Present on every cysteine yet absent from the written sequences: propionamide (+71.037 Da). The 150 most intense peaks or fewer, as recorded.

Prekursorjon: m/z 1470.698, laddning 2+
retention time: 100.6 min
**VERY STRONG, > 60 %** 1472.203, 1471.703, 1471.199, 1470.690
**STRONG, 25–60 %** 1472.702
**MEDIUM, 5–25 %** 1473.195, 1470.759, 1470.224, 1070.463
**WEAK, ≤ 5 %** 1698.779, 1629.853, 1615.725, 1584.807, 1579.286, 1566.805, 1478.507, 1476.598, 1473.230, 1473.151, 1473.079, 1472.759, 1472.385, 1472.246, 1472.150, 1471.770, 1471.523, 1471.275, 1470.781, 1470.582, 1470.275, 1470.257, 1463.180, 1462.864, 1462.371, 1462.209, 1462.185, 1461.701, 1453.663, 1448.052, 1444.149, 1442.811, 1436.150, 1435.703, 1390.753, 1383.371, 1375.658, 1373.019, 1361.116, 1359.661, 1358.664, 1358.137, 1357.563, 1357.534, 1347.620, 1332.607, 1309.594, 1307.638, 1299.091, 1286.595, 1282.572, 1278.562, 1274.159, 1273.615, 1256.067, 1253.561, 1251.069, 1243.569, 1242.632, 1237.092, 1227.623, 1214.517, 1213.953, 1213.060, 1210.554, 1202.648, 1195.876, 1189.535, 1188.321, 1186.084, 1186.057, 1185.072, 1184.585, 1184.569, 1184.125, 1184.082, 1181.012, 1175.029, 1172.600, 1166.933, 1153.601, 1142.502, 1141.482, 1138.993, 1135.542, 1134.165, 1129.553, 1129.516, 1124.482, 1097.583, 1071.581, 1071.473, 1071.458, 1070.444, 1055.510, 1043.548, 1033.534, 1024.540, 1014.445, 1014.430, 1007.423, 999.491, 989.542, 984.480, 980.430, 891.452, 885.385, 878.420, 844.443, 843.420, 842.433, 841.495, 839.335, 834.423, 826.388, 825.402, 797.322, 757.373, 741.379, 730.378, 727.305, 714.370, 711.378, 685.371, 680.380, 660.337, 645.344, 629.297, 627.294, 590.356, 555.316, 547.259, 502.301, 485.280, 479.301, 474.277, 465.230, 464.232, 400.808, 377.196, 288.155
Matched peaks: 377.196 is y3, 464.232 is y4, 627.294 is y5, 885.385 is y7, 1070.463 is y9, 1141.482 is y10, 1357.563 is y12, 1698.779 is y15, 1251.069 is y22^2+, 555.316 is b5, 741.379 is b7, 842.433 is b8, 1129.553 is b10, 1242.632 is b11, 1124.482 is y10-NH3, 1299.091 is y23-NH3^2+, 825.402 is b8-NH3, 1566.805 is b14-NH3, 1461.701 is precursor-H2O^2+, 1462.185 is precursor-NH3^2+, 1071.458 is y9 M+1, 1071.473 is y9 M+1, 1462.209 is precursor-H2O^2+ M+1
Suggested sequence: QVVIDGETCLLDILDTAGQEEYSAMR, 90%
PTMs: only the fixed ones | Chemical formula: C124H202N32O46S2 | Matched intensity: 8% | Bonds covered: 13 of 25 | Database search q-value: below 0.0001 | Stretches of unproven order: Q1-I4, G6-E7, C9-L10, D12-L14, D15-T16, G18-Q19, A24-R26

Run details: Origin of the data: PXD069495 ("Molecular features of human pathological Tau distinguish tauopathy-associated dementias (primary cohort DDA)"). The sample under study is from Homo sapiens. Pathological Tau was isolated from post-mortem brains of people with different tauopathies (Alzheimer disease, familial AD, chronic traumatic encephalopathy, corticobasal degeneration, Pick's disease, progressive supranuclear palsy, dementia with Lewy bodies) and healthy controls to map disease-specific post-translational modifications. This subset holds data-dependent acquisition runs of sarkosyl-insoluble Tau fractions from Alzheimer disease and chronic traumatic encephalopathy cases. enzyme=trypsin. Tandem mass spectra were obtained on timsTOF Pro.